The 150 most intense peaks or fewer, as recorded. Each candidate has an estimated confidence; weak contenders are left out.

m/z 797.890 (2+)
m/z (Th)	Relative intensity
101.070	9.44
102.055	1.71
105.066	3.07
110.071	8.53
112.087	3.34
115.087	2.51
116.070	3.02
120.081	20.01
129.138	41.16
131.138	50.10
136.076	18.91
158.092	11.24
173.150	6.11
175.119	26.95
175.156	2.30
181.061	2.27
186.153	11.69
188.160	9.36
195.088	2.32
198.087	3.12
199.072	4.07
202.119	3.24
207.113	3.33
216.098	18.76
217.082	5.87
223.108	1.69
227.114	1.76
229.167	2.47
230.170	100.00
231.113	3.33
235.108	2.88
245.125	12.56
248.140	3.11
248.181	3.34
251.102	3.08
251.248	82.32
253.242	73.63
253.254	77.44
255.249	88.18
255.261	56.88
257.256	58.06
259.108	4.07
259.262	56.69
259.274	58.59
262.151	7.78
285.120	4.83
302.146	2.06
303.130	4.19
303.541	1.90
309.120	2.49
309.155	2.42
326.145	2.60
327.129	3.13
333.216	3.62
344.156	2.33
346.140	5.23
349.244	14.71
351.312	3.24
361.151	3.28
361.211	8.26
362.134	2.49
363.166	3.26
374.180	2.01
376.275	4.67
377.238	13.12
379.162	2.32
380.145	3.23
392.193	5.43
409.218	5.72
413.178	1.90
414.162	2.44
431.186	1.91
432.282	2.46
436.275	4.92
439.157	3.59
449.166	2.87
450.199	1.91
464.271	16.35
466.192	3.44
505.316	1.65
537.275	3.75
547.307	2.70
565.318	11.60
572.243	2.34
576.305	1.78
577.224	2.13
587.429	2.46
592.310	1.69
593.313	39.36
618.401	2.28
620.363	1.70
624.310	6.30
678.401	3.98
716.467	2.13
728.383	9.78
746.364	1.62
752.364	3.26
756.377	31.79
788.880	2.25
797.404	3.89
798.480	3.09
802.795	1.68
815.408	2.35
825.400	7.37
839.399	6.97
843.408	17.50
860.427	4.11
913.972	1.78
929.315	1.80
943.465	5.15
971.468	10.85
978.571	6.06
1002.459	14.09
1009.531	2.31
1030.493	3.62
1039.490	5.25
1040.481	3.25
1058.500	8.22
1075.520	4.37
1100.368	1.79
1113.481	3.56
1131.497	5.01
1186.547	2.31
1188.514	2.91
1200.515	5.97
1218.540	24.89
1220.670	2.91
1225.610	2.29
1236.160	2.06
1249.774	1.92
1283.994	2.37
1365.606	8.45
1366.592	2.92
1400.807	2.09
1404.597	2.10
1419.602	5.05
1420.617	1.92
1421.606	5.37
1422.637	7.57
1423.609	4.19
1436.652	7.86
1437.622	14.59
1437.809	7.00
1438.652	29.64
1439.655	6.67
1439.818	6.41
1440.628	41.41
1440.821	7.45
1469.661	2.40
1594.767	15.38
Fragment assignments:
y1 +R	175.119
y2 +S	262.151
y3 +F	409.218
y4 +Q	537.275
y5 +S	624.310
y6 +Q	752.364
y7 +S	839.399
y8 +Y	1002.459
y9 +E	1131.497
y10 +S	1218.540
b1 +[+229.1629]-F	377.238
b2 +S	464.271
b3 +E	593.313
b4 +Y	756.377
b5 +S	843.408
b6 +Q	971.468
b7 +S	1058.500
b8 +Q	1186.547
y1-NH3	158.092
y2-NH3	245.125
y3-NH3	392.193
b5-H2O	825.400
b7-H2O	1040.481
a1	349.244
a2	436.275
a3	565.318
a4	728.383
a5	815.408
precursor-H2O²⁺	788.880
precursor	1594.767
SQS-H2O internal	285.120
SQS internal	303.130
QSQ-H2O internal	326.145
QSQ internal	344.156
YSQ-H2O internal	361.151
SEY-H2O internal	362.134
SQF internal	363.166
YSQ internal	379.162
SEY internal	380.145
SQSQ internal	431.186
SQFS internal	450.199
YSQS internal	466.192
Imm-Q	101.070
Imm-E	102.055
Imm-R-NH3	112.087
Imm-F	120.081
Imm-Y	136.076
cleaved tag	230.170
reporter	129.138
reporter	131.138
Putative peptide: [+229.1629]-FSEYSQSQFSR (99%)
Modifications: a TMT 6/10/11-plex tag on the N-terminus | Molecular formula: C68[13C]4H104N17[15N]O23 | Calculated mass: 1593.7626 Da | Protein match: LHFPL tetraspan subfamily member 3 protein (MGAL_10B022061, A0A8B6F9S5) | Protein positions: 109-119 | Precursor neutral mass: 1593.765 Da | Residues whose order the peaks leave open: none

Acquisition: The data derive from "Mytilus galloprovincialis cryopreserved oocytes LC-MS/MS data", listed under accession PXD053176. This one is from Mytilus galloprovincialis. The digesting enzyme was trypsin. Acquisition was done on LTQ Orbitrap Elite.